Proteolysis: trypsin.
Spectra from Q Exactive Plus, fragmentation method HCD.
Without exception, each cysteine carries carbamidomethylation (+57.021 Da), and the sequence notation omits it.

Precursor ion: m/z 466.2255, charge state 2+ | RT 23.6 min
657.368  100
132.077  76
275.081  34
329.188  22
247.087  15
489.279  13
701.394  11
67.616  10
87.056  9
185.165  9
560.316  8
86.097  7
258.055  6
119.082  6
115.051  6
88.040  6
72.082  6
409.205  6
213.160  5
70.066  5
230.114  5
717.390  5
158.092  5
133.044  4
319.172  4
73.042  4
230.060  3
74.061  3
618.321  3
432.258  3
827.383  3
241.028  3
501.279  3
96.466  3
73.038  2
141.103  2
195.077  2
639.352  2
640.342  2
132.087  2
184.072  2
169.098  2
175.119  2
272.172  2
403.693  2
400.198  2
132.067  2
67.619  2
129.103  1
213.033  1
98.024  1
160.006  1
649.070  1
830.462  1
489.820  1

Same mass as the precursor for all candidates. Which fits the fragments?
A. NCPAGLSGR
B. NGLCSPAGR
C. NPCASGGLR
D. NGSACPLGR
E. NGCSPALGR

A: NCPAGLSGR. b and y ions matched in the spectrum: 9 for A, 2 for B, 4 for C, 2 for D and 2 for E.

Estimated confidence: almost certain
Ions assigned:
70.066 Imm-P
86.097 Imm-L/I
87.056 a1
133.044 Imm-C(cam)
141.103 internal PA-CO
158.092 y1-NH3
169.098 internal PA
175.119 y1
247.087 a2
258.055 b2-NH3
275.081 b2
319.172 y3
329.188 y7(2+)
400.198 y8-H2O(2+)
409.205 y8(2+)
432.258 y4
489.279 y5
560.316 y6
639.352 y7-H2O
640.342 y7-NH3
657.368 y7